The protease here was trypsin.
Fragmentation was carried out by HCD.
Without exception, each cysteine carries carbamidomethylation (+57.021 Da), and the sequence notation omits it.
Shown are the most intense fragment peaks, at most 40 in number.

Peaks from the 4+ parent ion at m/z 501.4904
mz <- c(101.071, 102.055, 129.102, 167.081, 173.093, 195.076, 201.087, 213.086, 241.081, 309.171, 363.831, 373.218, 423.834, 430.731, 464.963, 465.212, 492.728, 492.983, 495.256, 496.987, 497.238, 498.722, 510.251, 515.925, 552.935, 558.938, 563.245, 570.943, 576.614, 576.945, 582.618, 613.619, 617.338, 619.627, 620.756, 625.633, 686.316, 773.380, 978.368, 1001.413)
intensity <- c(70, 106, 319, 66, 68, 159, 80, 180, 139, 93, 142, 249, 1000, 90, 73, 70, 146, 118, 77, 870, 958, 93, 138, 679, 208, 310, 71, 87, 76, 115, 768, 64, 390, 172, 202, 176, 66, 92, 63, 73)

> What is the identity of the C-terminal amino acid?
K = lysine.

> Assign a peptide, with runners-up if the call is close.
{"QEAEGVREDEDKGQREK": "very high, 99%"}

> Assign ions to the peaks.
101.071 -> a1; 102.055 -> imm(E); 129.102 -> y1-H2O; 173.093 -> int EA-CO; 201.087 -> int EA; 241.081 -> b2-NH3; 309.171 -> y5^2; 373.218 -> y6^2; 430.731 -> y7^2; 495.256 -> y8^2; 496.987 -> prec-H2O^4; 497.238 -> prec-NH3^4; 498.722 -> b9-H2O^2; 515.925 -> y13^3; 558.938 -> y14^3; 563.245 -> b10-H2O^2; 582.618 -> y15^3; 617.338 -> y5; 620.756 -> b11-H2O^2; 625.633 -> y16^3; 773.380 -> y13^2

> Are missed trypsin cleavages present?
Cleavage was missed after R7, K12 and R15, for a total of 3.

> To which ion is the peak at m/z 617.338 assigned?
m/z 617.338 is assigned as y5, that is, the last 5 residues (GQREK), charge 1+.

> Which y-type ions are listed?
y5, y6, y7, y8, y13, y14, y15 and y16.

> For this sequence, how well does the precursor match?
The expected m/z is 501.4911, making the error -1.3 ppm.